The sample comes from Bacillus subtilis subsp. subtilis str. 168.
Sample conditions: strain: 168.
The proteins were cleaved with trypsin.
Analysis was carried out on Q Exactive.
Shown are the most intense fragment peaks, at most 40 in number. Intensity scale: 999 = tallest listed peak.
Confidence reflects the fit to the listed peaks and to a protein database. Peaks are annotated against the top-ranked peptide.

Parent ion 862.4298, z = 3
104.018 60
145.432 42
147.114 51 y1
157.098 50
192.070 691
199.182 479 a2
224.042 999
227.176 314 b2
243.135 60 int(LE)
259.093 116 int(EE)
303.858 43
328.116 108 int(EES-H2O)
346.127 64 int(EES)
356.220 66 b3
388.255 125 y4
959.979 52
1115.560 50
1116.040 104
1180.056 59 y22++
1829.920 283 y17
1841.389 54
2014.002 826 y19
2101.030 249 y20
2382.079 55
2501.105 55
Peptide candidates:
* LLEESPSPALDSEIREQMGDAAVK, 0.90
Mods: none
Monoisotopic mass: 2584.2690 Da
Matched intensity: 55%
Backbone bonds with an ion: 7 of 23
Protein match: Biotin carboxylase 1 (accC1, P49787)
Measured neutral mass: 2584.268 Da